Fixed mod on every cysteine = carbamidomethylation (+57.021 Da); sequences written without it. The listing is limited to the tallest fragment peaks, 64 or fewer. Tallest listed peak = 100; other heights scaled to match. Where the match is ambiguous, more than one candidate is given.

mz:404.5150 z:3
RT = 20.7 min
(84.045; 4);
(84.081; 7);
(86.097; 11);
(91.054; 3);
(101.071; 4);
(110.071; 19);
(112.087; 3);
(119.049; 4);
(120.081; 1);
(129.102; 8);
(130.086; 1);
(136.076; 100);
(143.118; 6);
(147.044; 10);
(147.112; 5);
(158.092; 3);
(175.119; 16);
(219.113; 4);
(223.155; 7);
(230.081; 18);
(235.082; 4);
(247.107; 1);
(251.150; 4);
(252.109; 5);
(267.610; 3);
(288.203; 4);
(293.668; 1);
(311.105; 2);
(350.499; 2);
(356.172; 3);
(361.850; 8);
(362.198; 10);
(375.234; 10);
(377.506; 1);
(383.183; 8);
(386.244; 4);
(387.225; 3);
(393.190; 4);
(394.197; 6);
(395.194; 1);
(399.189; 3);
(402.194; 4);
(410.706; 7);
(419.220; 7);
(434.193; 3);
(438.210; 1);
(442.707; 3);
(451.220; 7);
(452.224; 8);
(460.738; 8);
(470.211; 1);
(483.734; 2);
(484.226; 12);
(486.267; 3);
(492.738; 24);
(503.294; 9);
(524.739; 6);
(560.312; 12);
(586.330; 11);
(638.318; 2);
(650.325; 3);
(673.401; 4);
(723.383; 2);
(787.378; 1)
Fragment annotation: 84.05 is Imm-Q-NH3; 86.10 is Imm-L/I; 101.07 is Imm-Q; 110.07 is Imm-H; 112.09 is Imm-R-NH3; 136.08 is Imm-Y; 158.09 is y1-NH3; 175.12 is y1; 247.11 is b2-CH4SO; 252.11 is internal-NH; 288.20 is y2; 311.11 is b2; 362.20 is y6-CH4SO^2; 375.23 is y3; 383.18 is p-CH4SO^3; 394.20 is y6^2; 419.22 is y7-CH4SO^2; 442.71 is y7-NH3^2; 451.22 is y7^2; 486.27 is y4-NH3; 492.74 is y8-CH4SO^2; 503.29 is y4; 524.74 is y8^2; 586.33 is y5-CH4SO; 650.33 is y5; 787.38 is y6
Candidates, best first: {"YM(ox)NHM(ox)QSLR": "very high, 99%"}
Elemental formula: C49H78N16O16S2
Intensity explained: 60%
Backbone bonds with an ion: 8 of 8
Source protein: E3 ubiquitin-protein ligase ARIH1 (ARIH1, Q9Y4X5)

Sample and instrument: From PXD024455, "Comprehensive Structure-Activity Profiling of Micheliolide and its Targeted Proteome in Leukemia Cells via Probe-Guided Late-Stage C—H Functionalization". The sample under study is from Homo sapiens. The proteins underwent trypsin digestion. The instrument in this experiment was Q Exactive Plus; ions were fragmented by HCD.